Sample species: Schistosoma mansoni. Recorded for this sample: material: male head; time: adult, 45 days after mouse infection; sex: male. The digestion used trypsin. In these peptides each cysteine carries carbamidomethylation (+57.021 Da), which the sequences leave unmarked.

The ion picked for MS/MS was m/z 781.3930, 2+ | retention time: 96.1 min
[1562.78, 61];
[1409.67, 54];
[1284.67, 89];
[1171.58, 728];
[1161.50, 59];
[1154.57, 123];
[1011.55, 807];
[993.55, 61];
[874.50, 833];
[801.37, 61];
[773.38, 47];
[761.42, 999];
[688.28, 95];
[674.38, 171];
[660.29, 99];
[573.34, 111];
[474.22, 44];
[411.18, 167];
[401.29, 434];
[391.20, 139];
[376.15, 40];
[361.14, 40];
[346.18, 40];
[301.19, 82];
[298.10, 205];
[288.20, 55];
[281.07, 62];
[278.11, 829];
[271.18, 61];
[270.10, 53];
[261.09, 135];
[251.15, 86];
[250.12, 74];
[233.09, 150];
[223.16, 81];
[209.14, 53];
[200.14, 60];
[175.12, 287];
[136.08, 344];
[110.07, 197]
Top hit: YNICHLSTGDILR
Estimated probability: 99%
Other contenders: n/a
Elemental formula: C67H108N20O21S
Theoretical neutral mass: 1560.7719 Da
Intensity explained: 90%
Bonds covered: 10 of 12
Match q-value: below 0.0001
Protein match: Adenylate kinase 2 (Smp_061940, A0A3Q0KGQ7)
Taxon: Schistosoma mansoni
Order taken from the database: Y1-N2, G9-D10
Annotated peaks:
761.42,y7
874.50,y8
278.11,b2
1011.55,y9
1171.58,y10
401.29,y3
136.08,imm(Y)
175.12,y1
298.10,internal CH
674.38,y6
411.18,internal ICH
391.20,b3
261.09,b2-NH3
1154.57,y10-NH3
573.34,y5
660.29,a5
688.28,b5
1284.67,y11
251.15,internal HL
223.16,internal HL-CO
250.12,a2
271.18,y2-NH3
801.37,b6
993.55,y9-H2O
1161.50,b10
288.20,y2
270.10,internal CH-CO
773.38,a6
361.14,internal STGD